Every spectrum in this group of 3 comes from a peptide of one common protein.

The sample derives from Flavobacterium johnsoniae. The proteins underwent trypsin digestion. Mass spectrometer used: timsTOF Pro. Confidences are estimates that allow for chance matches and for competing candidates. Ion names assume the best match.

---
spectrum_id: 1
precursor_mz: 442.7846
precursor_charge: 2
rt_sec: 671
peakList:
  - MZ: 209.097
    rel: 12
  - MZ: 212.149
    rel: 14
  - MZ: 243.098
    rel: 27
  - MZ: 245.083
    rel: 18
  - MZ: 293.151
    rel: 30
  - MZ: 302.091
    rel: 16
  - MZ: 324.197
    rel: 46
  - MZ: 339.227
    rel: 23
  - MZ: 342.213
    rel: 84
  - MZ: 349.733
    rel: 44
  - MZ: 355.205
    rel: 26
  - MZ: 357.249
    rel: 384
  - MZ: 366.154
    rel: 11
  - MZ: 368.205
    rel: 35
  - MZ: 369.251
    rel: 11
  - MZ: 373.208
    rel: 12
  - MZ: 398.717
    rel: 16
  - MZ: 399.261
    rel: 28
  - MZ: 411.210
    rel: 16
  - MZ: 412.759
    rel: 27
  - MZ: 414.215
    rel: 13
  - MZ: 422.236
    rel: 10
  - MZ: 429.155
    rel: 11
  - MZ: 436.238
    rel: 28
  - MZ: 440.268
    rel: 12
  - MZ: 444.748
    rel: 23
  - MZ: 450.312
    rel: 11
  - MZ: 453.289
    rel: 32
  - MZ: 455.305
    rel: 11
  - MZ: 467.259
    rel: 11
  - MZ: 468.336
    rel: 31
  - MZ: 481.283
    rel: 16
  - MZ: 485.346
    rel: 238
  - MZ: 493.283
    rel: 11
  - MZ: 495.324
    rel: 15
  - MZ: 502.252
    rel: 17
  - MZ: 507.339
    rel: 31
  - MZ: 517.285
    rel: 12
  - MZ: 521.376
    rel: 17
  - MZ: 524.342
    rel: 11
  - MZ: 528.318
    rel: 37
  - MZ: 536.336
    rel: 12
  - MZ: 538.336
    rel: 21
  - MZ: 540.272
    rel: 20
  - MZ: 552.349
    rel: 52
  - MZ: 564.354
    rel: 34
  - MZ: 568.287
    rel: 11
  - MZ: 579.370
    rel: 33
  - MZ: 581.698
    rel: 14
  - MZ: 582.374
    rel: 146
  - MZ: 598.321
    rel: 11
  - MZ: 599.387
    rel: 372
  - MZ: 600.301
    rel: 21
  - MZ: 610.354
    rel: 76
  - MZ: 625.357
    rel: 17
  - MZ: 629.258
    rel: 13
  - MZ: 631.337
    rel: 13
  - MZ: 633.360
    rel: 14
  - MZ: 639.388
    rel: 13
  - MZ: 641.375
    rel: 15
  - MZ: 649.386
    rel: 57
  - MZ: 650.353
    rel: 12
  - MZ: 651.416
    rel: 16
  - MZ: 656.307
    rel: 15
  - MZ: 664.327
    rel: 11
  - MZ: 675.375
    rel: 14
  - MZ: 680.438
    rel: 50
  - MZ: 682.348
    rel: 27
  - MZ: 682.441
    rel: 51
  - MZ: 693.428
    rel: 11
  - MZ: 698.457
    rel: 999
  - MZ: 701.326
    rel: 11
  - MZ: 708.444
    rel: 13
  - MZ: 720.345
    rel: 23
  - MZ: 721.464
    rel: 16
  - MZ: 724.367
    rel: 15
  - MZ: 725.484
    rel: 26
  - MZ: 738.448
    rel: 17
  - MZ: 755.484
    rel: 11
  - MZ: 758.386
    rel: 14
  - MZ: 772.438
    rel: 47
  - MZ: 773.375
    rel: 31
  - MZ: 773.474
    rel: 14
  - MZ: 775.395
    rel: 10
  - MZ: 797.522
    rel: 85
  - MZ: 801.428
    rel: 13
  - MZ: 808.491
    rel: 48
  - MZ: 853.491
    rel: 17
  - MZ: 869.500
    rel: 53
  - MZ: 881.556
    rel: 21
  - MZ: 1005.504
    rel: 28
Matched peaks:
y(3) +PIK 357.249
y(4) +K 485.346
y(5) +N 599.387
y(6) +V 698.457
y(6)^2 349.733
y(7) +V 797.522
y(7)^2 399.261
b(5) 528.318
b(6) +P 625.357
b(7) +I 738.448
int VNK 342.213
What it could be:
  SVVNKPIK (confidence 99%)

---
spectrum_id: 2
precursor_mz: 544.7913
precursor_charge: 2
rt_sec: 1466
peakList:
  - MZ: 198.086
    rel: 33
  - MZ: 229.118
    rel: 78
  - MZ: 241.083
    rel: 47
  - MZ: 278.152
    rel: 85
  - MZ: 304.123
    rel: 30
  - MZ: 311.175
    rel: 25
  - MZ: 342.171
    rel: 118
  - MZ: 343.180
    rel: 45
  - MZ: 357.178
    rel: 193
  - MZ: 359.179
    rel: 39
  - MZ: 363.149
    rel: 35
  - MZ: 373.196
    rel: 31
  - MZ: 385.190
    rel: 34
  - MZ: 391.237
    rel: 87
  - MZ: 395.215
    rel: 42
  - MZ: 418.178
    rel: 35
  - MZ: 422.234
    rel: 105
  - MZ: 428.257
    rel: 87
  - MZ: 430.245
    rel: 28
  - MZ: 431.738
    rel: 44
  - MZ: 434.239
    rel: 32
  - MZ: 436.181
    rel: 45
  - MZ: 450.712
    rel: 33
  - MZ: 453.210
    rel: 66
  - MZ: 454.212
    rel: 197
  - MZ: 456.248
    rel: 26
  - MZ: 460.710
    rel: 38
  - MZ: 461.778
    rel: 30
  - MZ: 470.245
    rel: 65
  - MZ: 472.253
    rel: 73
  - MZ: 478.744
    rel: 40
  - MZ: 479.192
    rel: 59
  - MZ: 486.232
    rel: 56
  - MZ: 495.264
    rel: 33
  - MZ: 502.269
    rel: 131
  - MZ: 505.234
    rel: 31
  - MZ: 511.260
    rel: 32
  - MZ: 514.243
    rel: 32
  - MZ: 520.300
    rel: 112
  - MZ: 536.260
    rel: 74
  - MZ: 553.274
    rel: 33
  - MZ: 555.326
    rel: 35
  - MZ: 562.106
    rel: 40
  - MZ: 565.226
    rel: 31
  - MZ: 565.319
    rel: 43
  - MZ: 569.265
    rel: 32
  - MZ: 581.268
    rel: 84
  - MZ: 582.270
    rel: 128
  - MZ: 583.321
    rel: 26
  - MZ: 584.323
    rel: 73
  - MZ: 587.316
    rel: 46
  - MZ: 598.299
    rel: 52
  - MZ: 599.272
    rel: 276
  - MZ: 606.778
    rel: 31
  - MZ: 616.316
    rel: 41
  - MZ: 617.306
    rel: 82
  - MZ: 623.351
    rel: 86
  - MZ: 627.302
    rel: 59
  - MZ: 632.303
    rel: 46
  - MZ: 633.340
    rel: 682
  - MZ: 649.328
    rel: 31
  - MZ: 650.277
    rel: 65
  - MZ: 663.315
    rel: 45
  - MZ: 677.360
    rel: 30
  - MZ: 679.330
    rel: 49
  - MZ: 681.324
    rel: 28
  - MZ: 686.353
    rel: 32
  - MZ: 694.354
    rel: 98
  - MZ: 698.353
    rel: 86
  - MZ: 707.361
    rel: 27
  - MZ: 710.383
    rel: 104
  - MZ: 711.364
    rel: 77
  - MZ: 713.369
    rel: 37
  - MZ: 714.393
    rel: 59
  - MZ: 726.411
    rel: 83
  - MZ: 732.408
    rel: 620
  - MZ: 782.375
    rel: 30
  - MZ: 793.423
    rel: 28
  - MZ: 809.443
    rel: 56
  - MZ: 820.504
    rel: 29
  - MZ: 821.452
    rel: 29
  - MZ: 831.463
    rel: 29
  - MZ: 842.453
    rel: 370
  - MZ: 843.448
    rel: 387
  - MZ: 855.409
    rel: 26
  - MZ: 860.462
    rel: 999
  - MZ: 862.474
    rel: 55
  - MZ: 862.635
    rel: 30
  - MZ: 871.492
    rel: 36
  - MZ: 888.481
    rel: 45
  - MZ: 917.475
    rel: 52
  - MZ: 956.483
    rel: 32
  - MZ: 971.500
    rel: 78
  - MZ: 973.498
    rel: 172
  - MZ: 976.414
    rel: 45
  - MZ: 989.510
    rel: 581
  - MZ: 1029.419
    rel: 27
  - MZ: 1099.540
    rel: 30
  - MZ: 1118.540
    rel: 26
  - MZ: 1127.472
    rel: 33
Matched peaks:
y(2) +MK 278.152
y(3) +L 391.237
y(5) +NQ 633.340
y(6) +V 732.408
y(7) +Q 860.462
y(8) +E 989.510
y(8)^2 495.264
b(2) +VE 229.118
b(3) +Q 357.178
b(4) +V 456.248
b(6) +NQ 698.353
y(4)-NH3 502.269
y(5)-NH3 616.316
y(7)-NH3 843.448
y(8)-H2O 971.500
b(6)-NH3 681.324
b(7)-H2O 793.423
What it could be:
  VEQVNQLMK (confidence 99%)

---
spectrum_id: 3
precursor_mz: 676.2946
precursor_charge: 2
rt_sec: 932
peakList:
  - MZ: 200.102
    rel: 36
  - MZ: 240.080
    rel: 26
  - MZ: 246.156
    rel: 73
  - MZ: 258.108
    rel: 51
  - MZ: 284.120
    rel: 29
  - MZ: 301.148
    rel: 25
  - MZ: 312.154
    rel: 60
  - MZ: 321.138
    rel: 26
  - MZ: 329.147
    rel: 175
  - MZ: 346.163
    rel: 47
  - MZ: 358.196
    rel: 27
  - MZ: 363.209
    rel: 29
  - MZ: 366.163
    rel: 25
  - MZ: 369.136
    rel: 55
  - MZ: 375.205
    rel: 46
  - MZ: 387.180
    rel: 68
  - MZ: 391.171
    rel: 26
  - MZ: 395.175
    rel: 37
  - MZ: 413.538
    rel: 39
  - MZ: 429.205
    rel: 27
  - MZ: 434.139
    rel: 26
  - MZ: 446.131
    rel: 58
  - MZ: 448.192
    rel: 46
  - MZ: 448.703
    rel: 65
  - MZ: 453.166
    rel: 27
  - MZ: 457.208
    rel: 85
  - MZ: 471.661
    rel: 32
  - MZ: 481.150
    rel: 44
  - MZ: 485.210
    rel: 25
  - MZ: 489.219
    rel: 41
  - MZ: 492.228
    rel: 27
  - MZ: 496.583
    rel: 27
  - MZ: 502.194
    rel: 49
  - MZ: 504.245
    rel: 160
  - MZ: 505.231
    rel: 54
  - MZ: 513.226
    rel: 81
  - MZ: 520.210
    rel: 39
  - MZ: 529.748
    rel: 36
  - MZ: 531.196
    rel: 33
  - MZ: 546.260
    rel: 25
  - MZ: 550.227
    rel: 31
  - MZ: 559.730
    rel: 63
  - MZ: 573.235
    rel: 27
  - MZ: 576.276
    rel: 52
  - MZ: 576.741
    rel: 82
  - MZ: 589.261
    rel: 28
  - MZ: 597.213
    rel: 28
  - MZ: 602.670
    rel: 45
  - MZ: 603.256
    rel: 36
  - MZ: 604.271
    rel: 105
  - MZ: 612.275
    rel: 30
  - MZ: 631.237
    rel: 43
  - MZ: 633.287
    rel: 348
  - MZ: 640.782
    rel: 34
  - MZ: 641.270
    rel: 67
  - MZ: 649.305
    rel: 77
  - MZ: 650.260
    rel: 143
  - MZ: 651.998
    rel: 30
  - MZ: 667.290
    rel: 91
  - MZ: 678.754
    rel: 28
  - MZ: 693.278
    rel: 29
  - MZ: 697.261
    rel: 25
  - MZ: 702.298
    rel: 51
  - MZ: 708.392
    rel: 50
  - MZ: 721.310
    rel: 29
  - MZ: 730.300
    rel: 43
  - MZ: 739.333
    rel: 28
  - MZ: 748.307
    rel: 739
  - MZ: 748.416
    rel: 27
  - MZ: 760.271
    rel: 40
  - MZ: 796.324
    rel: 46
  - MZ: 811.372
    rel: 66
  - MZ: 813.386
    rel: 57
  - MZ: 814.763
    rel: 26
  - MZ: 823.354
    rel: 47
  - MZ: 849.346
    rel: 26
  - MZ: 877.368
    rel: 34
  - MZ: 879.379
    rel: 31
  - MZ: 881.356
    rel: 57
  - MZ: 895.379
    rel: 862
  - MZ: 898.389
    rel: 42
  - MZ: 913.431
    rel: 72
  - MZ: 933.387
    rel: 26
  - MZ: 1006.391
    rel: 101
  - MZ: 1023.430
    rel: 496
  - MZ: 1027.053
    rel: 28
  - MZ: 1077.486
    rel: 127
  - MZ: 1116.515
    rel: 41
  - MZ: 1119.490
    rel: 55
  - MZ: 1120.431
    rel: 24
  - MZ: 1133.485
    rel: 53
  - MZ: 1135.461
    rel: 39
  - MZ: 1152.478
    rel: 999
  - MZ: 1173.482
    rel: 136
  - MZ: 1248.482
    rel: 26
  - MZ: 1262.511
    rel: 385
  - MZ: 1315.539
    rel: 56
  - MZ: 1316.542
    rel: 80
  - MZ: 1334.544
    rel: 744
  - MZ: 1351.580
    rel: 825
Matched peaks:
y(2) +AR 246.156
y(3) +E 375.205
y(4) +E 504.245
y(5) +E 633.287
y(6) +D 748.307
y(7) +F 895.379
y(7)^2 448.192
y(8) +Q 1023.430
y(9) +E 1152.478
y(9)^2 576.741
y(10)^2 +Q 640.782
b(2) +AQ 200.102
b(3) +E 329.147
b(4) +Q 457.208
b(5) +F 604.271
y(6)-H2O 730.300
y(7)-H2O 877.368
y(9)-NH3 1135.461
y(10)-H2O 1262.511
a(3) 301.148
a(5) 576.276
precursor-H2O^2 667.290
precursor 1351.580
int QE 258.108
What it could be:
  AQEQFDEEEAR (confidence 99%)

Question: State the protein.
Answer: Signal recognition particle protein (ffh, A0A1M5KVF0).

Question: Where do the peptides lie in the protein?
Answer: SVVNKPIK (263-270), AQEQFDEEEAR (306-316), VEQVNQLMK (406-414).

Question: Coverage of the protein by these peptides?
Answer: Coverage = 28/450 residues = 6%.